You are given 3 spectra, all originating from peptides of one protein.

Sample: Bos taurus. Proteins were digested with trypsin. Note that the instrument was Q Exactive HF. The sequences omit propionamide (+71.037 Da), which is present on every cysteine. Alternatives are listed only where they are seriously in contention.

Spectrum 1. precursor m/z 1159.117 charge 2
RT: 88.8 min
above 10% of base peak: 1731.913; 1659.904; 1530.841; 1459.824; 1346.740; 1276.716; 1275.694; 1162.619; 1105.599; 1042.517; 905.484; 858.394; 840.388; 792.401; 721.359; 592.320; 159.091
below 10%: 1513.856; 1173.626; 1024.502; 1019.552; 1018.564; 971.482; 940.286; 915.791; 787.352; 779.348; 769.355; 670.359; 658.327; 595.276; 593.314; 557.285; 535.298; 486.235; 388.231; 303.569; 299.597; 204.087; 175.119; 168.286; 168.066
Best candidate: LDWATAEALALGSLLAEGFNVR (0.99)
Peak labels: 159.091 imm. W | 175.119 y1+ | 388.231 y3+ | 486.235 b4+ | 535.298 y4+ | 592.320 y5+ | 658.327 b6+ | 721.359 y6+ | 769.355 b7-H2O+ | 787.352 b7+ | 792.401 y7+ | 840.388 b8-H2O+ | 858.394 b8+ | 905.484 y8+ | 971.482 b9+ | 1018.564 y9+ | 1024.502 b10-H2O+ | 1042.517 b10+ | 1105.599 y10+ | 1162.619 y11+ | 1275.694 y12+ | 1346.740 y13+ | 1459.824 y14+ | 1513.856 y15-NH3+ | 1530.841 y15+ | 1659.904 y16+

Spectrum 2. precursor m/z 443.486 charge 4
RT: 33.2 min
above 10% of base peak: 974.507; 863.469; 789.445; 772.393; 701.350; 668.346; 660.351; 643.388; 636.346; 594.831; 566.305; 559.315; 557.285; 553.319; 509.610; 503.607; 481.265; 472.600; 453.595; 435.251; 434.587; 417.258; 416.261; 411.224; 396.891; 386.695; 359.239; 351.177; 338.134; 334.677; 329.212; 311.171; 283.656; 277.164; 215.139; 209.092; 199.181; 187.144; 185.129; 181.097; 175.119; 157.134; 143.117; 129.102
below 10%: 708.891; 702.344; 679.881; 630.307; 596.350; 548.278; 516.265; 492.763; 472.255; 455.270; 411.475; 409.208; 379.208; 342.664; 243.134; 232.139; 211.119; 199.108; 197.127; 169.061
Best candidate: EPEGGLARPPVDHGLAR (0.99)
Peak labels: 175.119 y1+ | 199.108 a2+ | 209.092 b2-H2O+ | 277.164 y5++ | 334.677 y6++ | 338.134 b3-H2O+ | 359.239 y3+ | 379.208 internal HGLA | 396.891 y11+++ | 409.208 internal PPVD | 411.224 y16++++ | 411.475 y16++++ 13C | 416.261 y4+ | 434.587 y12+++ | 453.595 y13+++ | 472.255 y9-H2O++ | 472.600 y14+++ | 481.265 y9++ | 553.319 y5+ | 559.315 y10++ | 594.831 y11++ | 668.346 y6+ | 679.881 y13++

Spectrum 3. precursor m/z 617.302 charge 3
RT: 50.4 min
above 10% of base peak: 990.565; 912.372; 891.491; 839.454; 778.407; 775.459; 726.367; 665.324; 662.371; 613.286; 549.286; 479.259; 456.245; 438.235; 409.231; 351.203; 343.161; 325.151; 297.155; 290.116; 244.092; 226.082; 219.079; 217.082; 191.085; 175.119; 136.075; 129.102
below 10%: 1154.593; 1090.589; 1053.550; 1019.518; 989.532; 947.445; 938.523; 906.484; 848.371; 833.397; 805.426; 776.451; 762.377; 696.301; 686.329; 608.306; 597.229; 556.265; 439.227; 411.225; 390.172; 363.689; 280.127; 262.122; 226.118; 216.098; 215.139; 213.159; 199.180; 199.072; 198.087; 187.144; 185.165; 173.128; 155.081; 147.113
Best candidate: M(+15.99)AAYSGVTDVIIGM(+15.99)PHR (0.99)
Peak labels: 136.075 imm. Y | 155.081 b2-CH4SO+ | 175.119 y1+ | 191.085 a2+ | 219.079 b2+ | 226.118 b3-CH4SO+ | 262.122 a3+ | 290.116 b3+ | 363.689 y6++ | 409.231 y3+ | 549.286 y5-CH4SO+ | 556.265 y4+ | 597.229 b6+ | 613.286 y5+ | 662.371 y6-CH4SO+ | 696.301 b7+ | 726.367 y6+ | 775.459 y7-CH4SO+ | 839.454 y7+ | 848.371 b9-CH4SO+ | 912.372 b9+ | 938.523 y8+ | 947.445 b10-CH4SO+ | 1053.550 y9+ | 1154.593 y10+

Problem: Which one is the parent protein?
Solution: 2-oxoadipate dehydrogenase complex component E1 (DHTKD1, A0A3Q1M6S6).

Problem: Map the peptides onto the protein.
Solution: EPEGGLARPPVDHGLAR (43-59), MAAYSGVTDVIIGMPHR (209-225), LDWATAEALALGSLLAEGFNVR (570-591).

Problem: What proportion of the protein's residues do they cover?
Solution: Sequence coverage is 6% (56 of 921 residues).